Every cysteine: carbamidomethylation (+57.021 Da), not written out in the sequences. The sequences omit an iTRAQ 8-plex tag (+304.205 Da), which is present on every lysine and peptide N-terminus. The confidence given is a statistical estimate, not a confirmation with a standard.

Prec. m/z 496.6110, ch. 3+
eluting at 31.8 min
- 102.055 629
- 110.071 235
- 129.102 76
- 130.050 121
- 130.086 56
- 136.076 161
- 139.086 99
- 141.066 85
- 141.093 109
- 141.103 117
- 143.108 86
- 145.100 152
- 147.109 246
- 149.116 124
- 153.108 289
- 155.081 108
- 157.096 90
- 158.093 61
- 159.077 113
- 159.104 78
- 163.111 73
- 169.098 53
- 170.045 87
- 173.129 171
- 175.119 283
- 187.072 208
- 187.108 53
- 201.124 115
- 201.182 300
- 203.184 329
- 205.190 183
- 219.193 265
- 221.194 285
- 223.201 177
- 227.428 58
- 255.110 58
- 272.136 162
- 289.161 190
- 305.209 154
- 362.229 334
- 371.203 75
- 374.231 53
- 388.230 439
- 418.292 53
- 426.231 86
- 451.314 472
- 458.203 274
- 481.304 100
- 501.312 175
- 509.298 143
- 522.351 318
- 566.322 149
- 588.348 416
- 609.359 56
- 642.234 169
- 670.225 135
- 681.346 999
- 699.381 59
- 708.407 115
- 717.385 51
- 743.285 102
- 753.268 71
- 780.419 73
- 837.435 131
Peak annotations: 451.314 is y1+ +K | 522.351 is y2+ +A | 708.407 is y4+ +GE | 362.229 is b1+ +G | 509.298 is b2+ +F | 566.322 is b3+ +G | 681.346 is b4+ +D | 780.419 is b5+ +V | 837.435 is b6+ +G | 481.304 is a2+ | 102.055 is Imm-E | 305.209 is tag ion
Suggested sequence: GFGDVGEAK
How sure: 0.99
Elemental formula: C52[13C]14H106N16[15N]2O20
Precursor error: -8.7 ppm
Share of listed intensity explained: 32%
Backbone bonds with an ion: 8 of 8
Neutral mass: 1486.811 Da

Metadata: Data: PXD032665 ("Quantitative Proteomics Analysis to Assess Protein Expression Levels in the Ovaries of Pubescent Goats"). Material from Capra hircus was analysed. Experimental condition: strain: Anhui white goat; material: ovary; itraq mix: prepubertal and pubertal ovaries. Digestion protease: trypsin. Spectra were acquired on Q Exactive HF.